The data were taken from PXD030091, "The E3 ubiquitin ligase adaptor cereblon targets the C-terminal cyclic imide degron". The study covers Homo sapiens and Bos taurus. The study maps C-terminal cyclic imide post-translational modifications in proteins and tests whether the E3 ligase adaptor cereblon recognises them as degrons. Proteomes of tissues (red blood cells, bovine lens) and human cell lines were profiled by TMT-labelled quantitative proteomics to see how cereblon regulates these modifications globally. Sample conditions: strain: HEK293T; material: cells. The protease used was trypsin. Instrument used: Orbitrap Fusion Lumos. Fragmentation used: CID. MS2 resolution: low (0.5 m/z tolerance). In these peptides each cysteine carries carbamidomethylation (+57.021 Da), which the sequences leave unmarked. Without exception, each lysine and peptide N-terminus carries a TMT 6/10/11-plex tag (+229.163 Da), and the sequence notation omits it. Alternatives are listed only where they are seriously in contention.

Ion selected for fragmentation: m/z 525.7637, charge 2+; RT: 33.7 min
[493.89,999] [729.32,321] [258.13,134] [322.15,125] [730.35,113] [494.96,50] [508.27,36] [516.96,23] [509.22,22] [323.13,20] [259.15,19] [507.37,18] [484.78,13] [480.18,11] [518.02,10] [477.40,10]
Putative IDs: {"AAGQGDM(ox)R": 0.90}
Modifications: oxidation on M7
Calculated monoisotopic mass: 1049.5127 Da
Cleavages seen: 2 of 7
Source protein: High mobility group nucleosome-binding domain-containing protein 5 (HMGN5, P82970)
Residues: 6-13
Taxon: Homo sapiens
Stretches of unproven order: A1-Q4, G5-D6, M7-R8
Ions assigned:
322.15  y2+
493.89  y4+
729.32  b6+
516.96  p-H2O++
494.96  y4+ isotope
730.35  b6+ isotope